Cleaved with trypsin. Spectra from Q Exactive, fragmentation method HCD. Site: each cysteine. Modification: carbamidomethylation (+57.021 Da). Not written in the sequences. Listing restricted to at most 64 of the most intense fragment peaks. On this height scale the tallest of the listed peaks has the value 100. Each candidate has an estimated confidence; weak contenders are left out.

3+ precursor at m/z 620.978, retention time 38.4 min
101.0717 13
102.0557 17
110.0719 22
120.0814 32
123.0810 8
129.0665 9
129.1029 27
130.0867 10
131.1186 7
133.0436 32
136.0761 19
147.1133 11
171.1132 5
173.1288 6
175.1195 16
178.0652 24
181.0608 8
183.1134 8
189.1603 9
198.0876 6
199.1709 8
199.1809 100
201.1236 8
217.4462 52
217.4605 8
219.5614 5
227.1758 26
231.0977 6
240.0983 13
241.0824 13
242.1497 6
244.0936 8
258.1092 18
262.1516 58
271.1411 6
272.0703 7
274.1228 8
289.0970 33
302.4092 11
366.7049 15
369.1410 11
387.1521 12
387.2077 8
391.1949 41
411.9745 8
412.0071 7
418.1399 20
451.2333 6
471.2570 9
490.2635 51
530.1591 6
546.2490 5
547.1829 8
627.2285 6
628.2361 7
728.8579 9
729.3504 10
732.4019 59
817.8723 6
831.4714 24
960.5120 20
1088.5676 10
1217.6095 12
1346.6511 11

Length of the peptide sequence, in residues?
A total of 14 residues.

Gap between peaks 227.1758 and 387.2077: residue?
The distance between the peaks is 160.0319, which fits the residue mass of cysteine (C) with carbamidomethylation, 160.0306.

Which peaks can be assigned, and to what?
m/z 175.1195: y1 +R
m/z 262.1516: y2 +S
m/z 391.1949: y3 +E
m/z 490.2635: y4 +V
m/z 732.4019: y5 +K(+114.04)
m/z 366.7049: y5^2
m/z 831.4714: y6 +V
m/z 960.5120: y7 +E
m/z 1088.5676: y8 +Q
m/z 1217.6095: y9 +E
m/z 1346.6511: y10 +E
m/z 817.8723: y12^2 +CQ
m/z 227.1758: b2 +IL
m/z 387.2077: b3 +C
m/z 728.8579: y11-H2O^2
m/z 729.3504: y11-NH3^2
m/z 199.1809: a2
m/z 240.0983: int QE-H2O
m/z 258.1092: int QE
m/z 274.1228: int LC
m/z 289.0970: int CQ
m/z 369.1410: int QEE-H2O
m/z 387.1521: int QEE
m/z 418.1399: int CQE
m/z 471.2570: int EVK(+114.04)
m/z 547.1829: int CQEE
m/z 101.0717: Imm-Q
m/z 102.0557: Imm-E
m/z 133.0436: Imm-C(cam)

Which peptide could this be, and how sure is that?
1. ILCQEEQEVK(+114.04)VESR - almost certain

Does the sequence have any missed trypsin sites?
No missed cleavages.

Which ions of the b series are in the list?
b2 and b3.

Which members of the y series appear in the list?
y1, y2, y3, y4, y5, y6, y7, y8, y9, y10 and y12.

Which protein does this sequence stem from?
E3 ubiquitin-protein ligase UBR2 (UBR2, Q8IWV8), residues 1109 to 1122.